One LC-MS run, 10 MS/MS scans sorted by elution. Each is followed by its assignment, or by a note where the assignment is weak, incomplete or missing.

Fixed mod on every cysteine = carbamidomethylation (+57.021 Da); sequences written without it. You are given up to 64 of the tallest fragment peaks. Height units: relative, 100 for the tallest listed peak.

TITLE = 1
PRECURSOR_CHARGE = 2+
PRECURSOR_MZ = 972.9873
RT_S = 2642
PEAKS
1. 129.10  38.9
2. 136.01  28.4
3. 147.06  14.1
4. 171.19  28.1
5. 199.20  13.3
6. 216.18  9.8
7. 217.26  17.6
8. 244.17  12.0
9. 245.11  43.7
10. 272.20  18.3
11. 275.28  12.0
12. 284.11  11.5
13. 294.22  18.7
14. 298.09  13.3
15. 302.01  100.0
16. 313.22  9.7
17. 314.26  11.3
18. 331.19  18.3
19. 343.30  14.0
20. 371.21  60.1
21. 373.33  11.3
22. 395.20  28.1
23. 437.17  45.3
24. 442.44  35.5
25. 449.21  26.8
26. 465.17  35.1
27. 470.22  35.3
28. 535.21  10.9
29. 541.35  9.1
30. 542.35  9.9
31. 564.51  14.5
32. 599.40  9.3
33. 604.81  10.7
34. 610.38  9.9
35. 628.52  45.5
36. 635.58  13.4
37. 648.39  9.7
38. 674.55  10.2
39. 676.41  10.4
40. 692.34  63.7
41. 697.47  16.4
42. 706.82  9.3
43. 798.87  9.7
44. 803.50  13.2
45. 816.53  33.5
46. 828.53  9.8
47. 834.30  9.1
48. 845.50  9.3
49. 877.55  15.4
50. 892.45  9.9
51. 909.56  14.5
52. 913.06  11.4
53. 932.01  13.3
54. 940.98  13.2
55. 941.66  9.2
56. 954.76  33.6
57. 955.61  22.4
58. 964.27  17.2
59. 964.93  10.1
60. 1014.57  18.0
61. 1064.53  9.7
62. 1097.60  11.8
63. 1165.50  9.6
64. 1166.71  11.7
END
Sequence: VVDGVVNTM[+15.9949]HEIADSSKK [near certain, 99%]
Mass error: -1.1 ppm
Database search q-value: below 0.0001
Neutral mass: 1943.960 Da
Matched peaks:
* 129.10 = y1-H2O
* 147.06 = y1
* 171.19 = a2
* 199.20 = b2
* 275.28 = y2
* 314.26 = b3
* 343.30 = a4
* 371.21 = b4
* 449.21 = y4
* 470.22 = b5
* 541.35 = a6
* 564.51 = y5
* 635.58 = y6
* 816.53 = y15(2+)
* 877.55 = y8
* 964.27 = precursor-H2O(2+)
* 1014.57 = y9

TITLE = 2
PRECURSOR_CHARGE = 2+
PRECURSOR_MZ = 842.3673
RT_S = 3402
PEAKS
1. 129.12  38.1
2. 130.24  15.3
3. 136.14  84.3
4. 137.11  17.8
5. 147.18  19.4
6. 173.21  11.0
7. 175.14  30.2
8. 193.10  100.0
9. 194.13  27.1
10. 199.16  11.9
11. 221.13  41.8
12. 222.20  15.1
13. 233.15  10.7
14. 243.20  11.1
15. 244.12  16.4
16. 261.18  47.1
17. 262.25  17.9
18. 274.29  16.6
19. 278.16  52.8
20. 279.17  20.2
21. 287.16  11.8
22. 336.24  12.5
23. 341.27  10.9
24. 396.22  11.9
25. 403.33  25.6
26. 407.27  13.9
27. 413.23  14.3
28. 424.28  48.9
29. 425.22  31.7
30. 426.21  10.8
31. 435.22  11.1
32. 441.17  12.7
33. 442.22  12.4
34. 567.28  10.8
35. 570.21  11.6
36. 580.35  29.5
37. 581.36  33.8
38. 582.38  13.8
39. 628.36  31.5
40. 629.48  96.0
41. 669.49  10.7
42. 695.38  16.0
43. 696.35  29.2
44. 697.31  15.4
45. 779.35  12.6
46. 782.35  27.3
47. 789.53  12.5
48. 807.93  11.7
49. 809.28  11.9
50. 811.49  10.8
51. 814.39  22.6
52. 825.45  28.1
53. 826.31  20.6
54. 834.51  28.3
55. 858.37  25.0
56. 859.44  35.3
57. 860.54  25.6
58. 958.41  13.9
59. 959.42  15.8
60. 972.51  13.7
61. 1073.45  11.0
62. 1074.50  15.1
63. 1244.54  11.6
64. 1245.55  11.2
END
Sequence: GYGYGNDVYDGVYNK [near certain, 99%]
Mass error: -0.7 ppm
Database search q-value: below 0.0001
Neutral mass: 1682.720 Da
Matched peaks:
* 129.12 = y1-H2O
* 136.14 = immonium Y
* 147.18 = y1
* 193.10 = a2
* 221.13 = b2
* 243.20 = y2-H2O
* 244.12 = y2-NH3
* 261.18 = y2
* 278.16 = b3
* 407.27 = y3-NH3
* 413.23 = a4
* 424.28 = y3
* 441.17 = b4
* 580.35 = y5
* 695.38 = y6
* 809.28 = b8-NH3
* 858.37 = y7
* 972.51 = b9-NH3

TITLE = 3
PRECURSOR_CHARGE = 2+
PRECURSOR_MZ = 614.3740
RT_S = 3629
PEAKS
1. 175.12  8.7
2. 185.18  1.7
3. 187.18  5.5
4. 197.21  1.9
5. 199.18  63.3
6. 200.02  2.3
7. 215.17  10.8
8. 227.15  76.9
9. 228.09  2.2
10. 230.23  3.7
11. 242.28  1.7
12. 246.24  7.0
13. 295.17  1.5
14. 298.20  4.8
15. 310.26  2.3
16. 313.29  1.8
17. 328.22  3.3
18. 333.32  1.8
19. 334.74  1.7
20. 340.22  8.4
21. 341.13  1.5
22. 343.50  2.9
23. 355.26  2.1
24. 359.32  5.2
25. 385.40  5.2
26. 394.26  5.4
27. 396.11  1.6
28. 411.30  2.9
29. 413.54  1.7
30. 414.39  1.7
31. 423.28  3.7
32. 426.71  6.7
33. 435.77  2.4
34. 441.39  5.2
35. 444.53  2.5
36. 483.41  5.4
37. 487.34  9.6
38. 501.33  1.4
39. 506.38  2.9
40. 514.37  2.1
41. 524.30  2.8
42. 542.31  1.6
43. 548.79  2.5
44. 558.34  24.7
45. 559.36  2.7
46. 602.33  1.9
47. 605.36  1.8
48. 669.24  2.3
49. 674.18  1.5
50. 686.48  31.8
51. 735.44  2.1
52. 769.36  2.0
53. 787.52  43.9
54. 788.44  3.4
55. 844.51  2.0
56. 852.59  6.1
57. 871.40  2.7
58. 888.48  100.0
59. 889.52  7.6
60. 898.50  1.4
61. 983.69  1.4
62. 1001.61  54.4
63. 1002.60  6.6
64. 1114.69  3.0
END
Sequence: LLITTQAQLAR [near certain, 99%]
Mass error: -1.0 ppm
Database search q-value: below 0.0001
Neutral mass: 1226.733 Da
Matched peaks:
* 175.12 = y1
* 199.18 = a2
* 227.15 = b2
* 246.24 = y2
* 340.22 = b3
* 359.32 = y3
* 394.26 = y7(2+)
* 423.28 = b4-H2O
* 441.39 = b4
* 487.34 = y4
* 514.37 = a5
* 524.30 = b5-H2O
* 558.34 = y5
* 559.36 = y5+i
* 686.48 = y6
* 787.52 = y7
* 788.44 = y7+i
* 852.59 = b8-NH3
* 871.40 = y8-NH3
* 888.48 = y8
* 889.52 = y8+i
* 1001.61 = y9
* 1002.60 = y9+i
* 1114.69 = y10

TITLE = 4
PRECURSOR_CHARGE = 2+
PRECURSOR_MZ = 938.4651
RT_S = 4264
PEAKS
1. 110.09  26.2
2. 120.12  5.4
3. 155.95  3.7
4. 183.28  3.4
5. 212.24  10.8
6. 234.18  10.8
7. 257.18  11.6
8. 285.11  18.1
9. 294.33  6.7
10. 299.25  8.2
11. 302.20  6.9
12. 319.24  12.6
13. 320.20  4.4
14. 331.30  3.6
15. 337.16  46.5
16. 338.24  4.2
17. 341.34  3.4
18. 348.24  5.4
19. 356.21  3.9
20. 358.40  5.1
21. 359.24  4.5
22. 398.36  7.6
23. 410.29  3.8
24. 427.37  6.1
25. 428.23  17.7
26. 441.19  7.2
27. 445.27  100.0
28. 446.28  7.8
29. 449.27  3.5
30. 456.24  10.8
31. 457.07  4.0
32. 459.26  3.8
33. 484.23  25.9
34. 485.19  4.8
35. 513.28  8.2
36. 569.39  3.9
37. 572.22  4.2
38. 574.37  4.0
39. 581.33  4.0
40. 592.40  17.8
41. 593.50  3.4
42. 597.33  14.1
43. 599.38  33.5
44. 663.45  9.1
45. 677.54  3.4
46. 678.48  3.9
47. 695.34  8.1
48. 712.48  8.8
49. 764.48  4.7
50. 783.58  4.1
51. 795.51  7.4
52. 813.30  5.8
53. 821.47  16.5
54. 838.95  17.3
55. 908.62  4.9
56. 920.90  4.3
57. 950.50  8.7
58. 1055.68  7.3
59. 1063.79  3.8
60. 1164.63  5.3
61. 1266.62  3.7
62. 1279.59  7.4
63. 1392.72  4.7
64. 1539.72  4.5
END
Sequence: AQHFIDTLEGTAFPNSK [near certain, 99%]
Mass error: -0.3 ppm
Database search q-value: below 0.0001
Neutral mass: 1874.916 Da
Matched peaks:
* 110.09 = immonium H
* 120.12 = immonium F
* 234.18 = y2
* 319.24 = b3-H2O
* 337.16 = b3
* 348.24 = y3
* 427.37 = y4-H2O
* 428.23 = y4-NH3
* 445.27 = y4
* 446.28 = y4+i
* 456.24 = a4
* 484.23 = b4
* 485.19 = b4+i
* 569.39 = a5
* 574.37 = y5-H2O
* 592.40 = y5
* 593.50 = y5+i
* 597.33 = b5
* 663.45 = y6
* 695.34 = b6-NH3
* 712.48 = b6
* 764.48 = y7
* 795.51 = b7-H2O
* 813.30 = b7
* 821.47 = y8
* 838.95 = y15(2+)
* 908.62 = b8-H2O
* 950.50 = y9
* 1055.68 = b9
* 1164.63 = y11
* 1266.62 = b12-H2O
* 1279.59 = y12
* 1392.72 = y13
* 1539.72 = y14

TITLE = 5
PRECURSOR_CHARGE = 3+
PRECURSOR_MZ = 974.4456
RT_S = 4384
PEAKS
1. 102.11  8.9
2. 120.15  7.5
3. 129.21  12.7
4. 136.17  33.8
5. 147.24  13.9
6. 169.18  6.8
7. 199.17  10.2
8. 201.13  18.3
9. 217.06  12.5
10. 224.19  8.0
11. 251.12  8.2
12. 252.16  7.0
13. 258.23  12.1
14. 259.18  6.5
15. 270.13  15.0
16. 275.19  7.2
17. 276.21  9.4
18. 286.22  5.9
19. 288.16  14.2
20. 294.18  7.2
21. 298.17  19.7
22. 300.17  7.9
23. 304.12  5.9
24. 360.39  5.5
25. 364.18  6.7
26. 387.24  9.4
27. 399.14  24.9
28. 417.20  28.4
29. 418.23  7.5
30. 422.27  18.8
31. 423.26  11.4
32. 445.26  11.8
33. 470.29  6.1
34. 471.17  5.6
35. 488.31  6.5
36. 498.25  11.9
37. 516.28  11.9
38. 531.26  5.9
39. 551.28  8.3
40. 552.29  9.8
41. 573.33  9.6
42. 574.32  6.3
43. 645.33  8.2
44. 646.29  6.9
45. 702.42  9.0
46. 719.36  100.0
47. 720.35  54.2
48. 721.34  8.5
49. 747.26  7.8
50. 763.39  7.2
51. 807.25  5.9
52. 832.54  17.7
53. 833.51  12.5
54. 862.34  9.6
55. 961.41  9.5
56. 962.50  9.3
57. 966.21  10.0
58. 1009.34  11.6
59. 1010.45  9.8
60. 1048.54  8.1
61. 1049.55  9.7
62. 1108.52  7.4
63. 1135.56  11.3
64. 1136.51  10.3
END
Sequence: ESAEVFDTKGEESDVYSSEIPAEFQK [near certain, 99%]
Mass error: +0.4 ppm
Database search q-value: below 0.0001
Neutral mass: 2920.315 Da
Matched peaks:
* 102.11 = a1
* 120.15 = immonium F
* 136.17 = immonium Y
* 147.24 = y1
* 199.17 = b2-H2O
* 217.06 = b2
* 270.13 = b3-H2O
* 275.19 = y2
* 276.21 = y4(2+)
* 288.16 = b3
* 360.39 = y6(2+)
* 399.14 = b4-H2O
* 417.20 = b4
* 418.23 = b4+i
* 422.27 = y3
* 488.31 = a5
* 498.25 = b5-H2O
* 516.28 = b5
* 551.28 = y4
* 645.33 = b6-H2O
* 702.42 = y6-NH3
* 719.36 = y6
* 720.35 = y6+i
* 832.54 = y7
* 961.41 = y8
* 1048.54 = y9
* 1135.56 = y10
* 1136.51 = y10+i

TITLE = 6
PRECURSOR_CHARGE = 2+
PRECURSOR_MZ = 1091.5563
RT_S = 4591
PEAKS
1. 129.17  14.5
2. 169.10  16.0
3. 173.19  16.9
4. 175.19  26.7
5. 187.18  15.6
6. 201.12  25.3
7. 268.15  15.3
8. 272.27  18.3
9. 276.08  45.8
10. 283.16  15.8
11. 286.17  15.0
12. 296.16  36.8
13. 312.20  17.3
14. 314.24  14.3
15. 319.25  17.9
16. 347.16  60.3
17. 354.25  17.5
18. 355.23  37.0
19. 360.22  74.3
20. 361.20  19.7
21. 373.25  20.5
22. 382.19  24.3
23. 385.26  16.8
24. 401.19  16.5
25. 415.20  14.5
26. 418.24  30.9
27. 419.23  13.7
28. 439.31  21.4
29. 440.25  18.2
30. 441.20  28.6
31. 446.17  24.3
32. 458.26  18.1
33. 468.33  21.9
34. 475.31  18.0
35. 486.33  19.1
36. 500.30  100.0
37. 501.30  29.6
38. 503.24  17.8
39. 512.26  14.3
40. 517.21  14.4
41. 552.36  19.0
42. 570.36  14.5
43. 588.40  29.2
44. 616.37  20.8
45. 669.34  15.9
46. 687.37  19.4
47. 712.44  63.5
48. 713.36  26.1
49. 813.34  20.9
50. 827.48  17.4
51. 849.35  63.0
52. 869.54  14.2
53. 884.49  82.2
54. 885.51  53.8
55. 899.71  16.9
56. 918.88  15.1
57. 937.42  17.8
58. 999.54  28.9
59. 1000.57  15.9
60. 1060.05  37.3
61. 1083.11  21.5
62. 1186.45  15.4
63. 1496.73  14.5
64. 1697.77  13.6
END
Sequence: AGM[+15.9949]AVGLAGLFLESHPDPANAK [very likely, 90%] / LSLATPVDEAWDGPAALDGKR [long shot, 5%]
Mass error: +4.2 ppm
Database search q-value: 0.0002
Neutral mass: 2181.098 Da
Matched peaks (best match):
* 129.17 = b2 or y1-H2O
* 201.12 = y2-NH3
* 276.08 = b3
* 314.24 = y3-H2O
* 347.16 = b4
* 385.26 = y4-H2O
* 418.24 = a5
* 446.17 = b5
* 475.31 = a6
* 500.30 = y5
* 501.30 = y5+i
* 503.24 = b6
* 588.40 = a7
* 616.37 = b7
* 669.34 = b8-H2O
* 687.37 = b8
* 712.44 = y7
* 713.36 = y7+i
* 849.35 = y8

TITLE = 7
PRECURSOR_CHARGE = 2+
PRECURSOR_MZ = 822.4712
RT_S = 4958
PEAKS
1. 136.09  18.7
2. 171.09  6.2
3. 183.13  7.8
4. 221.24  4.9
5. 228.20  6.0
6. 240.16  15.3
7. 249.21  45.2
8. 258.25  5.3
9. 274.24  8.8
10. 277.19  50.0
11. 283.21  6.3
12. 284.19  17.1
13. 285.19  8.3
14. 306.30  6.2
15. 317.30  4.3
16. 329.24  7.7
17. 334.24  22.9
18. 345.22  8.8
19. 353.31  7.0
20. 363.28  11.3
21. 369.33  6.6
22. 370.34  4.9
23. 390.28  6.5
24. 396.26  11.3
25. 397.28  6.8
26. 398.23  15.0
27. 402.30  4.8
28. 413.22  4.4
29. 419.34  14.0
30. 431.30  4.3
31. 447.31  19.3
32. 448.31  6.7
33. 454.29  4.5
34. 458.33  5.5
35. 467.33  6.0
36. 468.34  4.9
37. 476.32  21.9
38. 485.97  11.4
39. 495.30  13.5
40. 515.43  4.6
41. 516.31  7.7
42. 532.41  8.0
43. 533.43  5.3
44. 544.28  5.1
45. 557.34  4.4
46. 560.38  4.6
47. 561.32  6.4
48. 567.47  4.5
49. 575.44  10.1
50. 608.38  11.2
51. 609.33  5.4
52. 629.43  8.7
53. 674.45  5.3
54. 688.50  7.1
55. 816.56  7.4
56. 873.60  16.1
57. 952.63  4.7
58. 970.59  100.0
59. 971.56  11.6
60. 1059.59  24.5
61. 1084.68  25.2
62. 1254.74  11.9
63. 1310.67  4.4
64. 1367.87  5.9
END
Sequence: IYLGLNPGGALVLSEK [near certain, 99%]
Mass error: -0.9 ppm
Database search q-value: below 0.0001
Neutral mass: 1642.928 Da
Matched peaks:
* 136.09 = immonium Y
* 249.21 = a2
* 258.25 = y2-H2O
* 277.19 = b2
* 345.22 = y3-H2O
* 363.28 = y3
* 390.28 = b3
* 419.34 = a4
* 447.31 = b4
* 448.31 = b4+i
* 458.33 = y4-H2O
* 476.32 = y4
* 485.97 = y10(2+)
* 532.41 = a5
* 557.34 = y5-H2O
* 560.38 = b5
* 575.44 = y5
* 674.45 = b6
* 688.50 = y6
* 816.56 = y8
* 873.60 = y9
* 952.63 = y10-H2O
* 970.59 = y10
* 971.56 = y10+i
* 1084.68 = y11
* 1254.74 = y13
* 1367.87 = y14

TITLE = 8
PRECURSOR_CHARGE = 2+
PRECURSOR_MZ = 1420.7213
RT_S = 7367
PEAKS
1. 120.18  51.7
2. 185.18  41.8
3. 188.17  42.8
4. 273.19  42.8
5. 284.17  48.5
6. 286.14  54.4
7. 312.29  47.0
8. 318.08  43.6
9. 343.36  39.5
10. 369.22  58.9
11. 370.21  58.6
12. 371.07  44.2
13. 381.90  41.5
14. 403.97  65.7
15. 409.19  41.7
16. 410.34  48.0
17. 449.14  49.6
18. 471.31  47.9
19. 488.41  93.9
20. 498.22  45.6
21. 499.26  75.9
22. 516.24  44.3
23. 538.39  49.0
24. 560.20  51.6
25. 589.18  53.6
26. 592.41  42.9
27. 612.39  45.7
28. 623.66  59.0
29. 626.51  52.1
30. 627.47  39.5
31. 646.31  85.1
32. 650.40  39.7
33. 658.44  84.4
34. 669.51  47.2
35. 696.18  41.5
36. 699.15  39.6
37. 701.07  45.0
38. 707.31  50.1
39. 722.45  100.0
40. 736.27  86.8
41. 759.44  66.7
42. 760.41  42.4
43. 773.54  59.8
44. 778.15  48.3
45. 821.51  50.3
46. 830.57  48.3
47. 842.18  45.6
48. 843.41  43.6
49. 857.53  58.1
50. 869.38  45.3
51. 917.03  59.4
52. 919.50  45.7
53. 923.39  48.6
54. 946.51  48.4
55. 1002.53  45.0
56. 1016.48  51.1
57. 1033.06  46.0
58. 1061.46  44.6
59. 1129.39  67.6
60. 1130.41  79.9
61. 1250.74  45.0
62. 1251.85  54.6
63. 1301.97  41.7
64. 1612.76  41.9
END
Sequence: LAGEPSGQEFLVFTLGDEEYGIDILK [likely, 75%] / LAGEPSGQEFLVFTLGNEEYGIDILK selected as M+1 [long shot, 15%]
Neutral mass: 2839.428 Da
Matched peaks (best match):
* 120.18 = immonium F
* 185.18 = b2
* 488.41 = y4
* 612.39 = b7
* 658.44 = y6
* 821.51 = y7
* 869.38 = b9
* 1016.48 = b10
* 1612.76 = y14

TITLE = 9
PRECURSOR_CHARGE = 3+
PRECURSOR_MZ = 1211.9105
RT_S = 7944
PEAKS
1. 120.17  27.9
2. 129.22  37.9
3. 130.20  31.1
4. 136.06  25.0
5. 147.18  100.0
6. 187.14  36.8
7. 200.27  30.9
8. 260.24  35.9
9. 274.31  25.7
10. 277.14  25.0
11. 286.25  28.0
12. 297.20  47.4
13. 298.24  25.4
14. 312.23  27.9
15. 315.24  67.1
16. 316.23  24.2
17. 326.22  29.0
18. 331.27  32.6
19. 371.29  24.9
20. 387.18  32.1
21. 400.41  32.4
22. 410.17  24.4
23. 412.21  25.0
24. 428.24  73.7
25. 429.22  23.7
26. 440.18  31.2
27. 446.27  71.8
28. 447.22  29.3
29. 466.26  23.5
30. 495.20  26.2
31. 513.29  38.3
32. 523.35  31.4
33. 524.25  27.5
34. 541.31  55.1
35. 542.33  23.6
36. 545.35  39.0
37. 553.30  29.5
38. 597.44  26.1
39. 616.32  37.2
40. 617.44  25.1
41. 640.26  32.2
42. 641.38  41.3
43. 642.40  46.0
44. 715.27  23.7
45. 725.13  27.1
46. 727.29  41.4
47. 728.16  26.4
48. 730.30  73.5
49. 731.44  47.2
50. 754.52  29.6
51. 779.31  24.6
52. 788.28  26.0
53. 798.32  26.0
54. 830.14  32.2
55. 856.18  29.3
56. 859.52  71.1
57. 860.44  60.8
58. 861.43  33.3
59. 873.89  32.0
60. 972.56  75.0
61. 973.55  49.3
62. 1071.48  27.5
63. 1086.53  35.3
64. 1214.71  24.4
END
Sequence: GAGELLGEEQSGSM[+15.9949]ETIGFSLYM[+15.9949]ELLENAVDALK [near certain, 99%]
Mass error: -0.5 ppm
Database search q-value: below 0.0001
Neutral mass: 3632.710 Da
Matched peaks:
* 120.17 = immonium F
* 129.22 = b2 or y1-H2O
* 136.06 = immonium Y
* 147.18 = y1
* 260.24 = y2
* 315.24 = b4
* 331.27 = y3
* 410.17 = b5-H2O
* 428.24 = b5
* 446.27 = y4
* 447.22 = y4+i
* 523.35 = b6-H2O
* 541.31 = b6
* 542.33 = b6+i
* 545.35 = y5
* 616.32 = y6
* 727.29 = b8
* 730.30 = y7
* 859.52 = y8
* 972.56 = y9
* 973.55 = y9+i
* 1071.48 = b11
* 1214.71 = y11

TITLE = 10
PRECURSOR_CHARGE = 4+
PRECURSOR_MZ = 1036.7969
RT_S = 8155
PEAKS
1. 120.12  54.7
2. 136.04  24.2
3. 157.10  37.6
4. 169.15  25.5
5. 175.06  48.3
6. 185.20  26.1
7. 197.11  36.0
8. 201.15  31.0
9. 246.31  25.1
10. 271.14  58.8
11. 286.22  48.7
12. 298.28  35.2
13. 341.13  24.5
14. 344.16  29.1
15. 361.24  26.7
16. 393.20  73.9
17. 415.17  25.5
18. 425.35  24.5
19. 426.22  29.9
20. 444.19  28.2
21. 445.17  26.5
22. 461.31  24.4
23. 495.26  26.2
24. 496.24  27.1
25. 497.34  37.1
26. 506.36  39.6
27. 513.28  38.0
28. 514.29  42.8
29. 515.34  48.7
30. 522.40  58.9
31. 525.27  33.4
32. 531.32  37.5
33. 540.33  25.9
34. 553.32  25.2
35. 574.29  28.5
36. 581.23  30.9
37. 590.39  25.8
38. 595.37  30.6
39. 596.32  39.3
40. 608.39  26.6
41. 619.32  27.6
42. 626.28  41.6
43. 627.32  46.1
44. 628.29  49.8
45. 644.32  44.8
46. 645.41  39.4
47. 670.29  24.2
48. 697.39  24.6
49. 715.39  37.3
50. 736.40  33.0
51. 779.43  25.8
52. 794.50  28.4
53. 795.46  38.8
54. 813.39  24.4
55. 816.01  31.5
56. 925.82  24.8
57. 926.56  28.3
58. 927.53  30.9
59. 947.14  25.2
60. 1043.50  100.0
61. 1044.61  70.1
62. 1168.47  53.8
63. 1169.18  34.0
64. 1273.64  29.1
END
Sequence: AGNTGLVTVLAGQM[+15.9949]PAEYQTIASAIITLANDPNNVLIFAR [very likely, 90%]
Mass error: -2.2 ppm
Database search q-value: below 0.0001
Neutral mass: 4143.158 Da
Matched peaks:
* 120.12 = immonium F
* 136.04 = immonium Y
* 157.10 = y1-H2O
* 175.06 = y1
* 197.11 = y3(2+)
* 246.31 = y2
* 344.16 = b4
* 393.20 = y3
* 496.24 = b6-H2O
* 506.36 = y4
* 514.29 = b6
* 522.40 = y9(2+)
* 596.32 = b7-NH3
* 619.32 = y5
* 697.39 = b8-NH3
* 779.43 = y14(2+)
* 795.46 = b9-H2O
* 813.39 = b9
* 926.56 = b10
* 1043.50 = y9
* 1044.61 = y9+i

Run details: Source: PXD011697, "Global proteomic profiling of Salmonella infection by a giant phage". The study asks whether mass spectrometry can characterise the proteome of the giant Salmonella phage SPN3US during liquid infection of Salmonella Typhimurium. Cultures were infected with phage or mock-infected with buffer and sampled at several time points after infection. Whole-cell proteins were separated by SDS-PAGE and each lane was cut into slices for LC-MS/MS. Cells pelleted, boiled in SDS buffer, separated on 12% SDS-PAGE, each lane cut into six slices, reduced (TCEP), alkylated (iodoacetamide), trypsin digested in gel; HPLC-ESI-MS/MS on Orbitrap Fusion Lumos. The sample: organism: Salmonella enterica serovar Typhimurium; material: cells; medium: M9CA medium with glucose. For digestion, trypsin was used. The mass spectrometer was Orbitrap Fusion Lumos. Fragment m/z values are accurate only to about 0.5.